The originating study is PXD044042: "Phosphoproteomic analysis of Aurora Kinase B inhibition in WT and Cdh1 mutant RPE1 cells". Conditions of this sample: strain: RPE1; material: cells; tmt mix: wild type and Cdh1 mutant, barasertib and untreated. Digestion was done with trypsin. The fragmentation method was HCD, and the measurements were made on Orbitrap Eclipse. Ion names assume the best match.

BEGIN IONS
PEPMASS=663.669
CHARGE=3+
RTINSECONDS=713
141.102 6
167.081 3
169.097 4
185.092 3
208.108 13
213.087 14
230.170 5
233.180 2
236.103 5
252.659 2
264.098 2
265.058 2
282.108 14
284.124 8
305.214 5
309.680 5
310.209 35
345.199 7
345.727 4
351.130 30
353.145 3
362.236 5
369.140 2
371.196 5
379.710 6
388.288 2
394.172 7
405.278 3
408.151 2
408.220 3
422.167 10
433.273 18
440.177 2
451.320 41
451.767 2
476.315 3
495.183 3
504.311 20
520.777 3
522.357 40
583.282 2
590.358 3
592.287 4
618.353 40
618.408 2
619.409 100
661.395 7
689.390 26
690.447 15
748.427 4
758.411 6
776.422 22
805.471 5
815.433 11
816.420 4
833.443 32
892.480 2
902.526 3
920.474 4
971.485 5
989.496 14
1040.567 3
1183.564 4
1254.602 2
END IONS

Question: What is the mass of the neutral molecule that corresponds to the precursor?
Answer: 1987.985 Da, i.e. (m/z − 1.00728) × 3.

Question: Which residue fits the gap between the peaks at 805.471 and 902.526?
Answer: Taking the difference yields 97.055, in agreement with proline (P), residue mass 97.053.

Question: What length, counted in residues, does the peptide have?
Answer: 15 amino acid residues.

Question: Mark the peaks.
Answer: 451.320 y(1) | 522.357 y(2) | 619.409 y(3) | 310.209 y(3)++ | 690.447 y(4) | 345.727 y(4)++ | 805.471 y(5) | 902.526 y(6) | 451.767 y(6)++ | 362.236 b(1) | 433.273 b(2) | 504.311 b(3) | 618.353 b(4) | 689.390 b(5) | 776.422 b(6) | 833.443 b(7) | 920.474 b(8) | 758.411 b(6)-H2O | 815.433 b(7)-H2O | 816.420 b(7)-NH3 | 989.496 b(9)-H3PO4 | 405.278 a(2) | 476.315 a(3) | 590.358 a(4) | 661.395 a(5) | 748.427 a(6) | 892.480 a(8) | 141.102 int AP-CO | 169.097 int AP | 185.092 int PD-CO | 213.087 int PD | 265.058 int S(+79.97)P | 284.124 int PDA | 305.214 whole tag

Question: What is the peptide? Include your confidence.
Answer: (+304.21)-GAANASGSS(+79.97)PDAPAK(+304.21) (prob. 98%)

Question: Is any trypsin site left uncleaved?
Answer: None present.

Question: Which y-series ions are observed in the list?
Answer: y1, y2, y3, y4, y5 and y6.

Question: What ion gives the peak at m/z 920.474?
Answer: The signal at m/z 920.474 is annotated b(8): the first 8 residues (GAANASGS), charge 1+.

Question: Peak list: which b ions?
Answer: b1, b2, b3, b4, b5, b6, b7 and b8.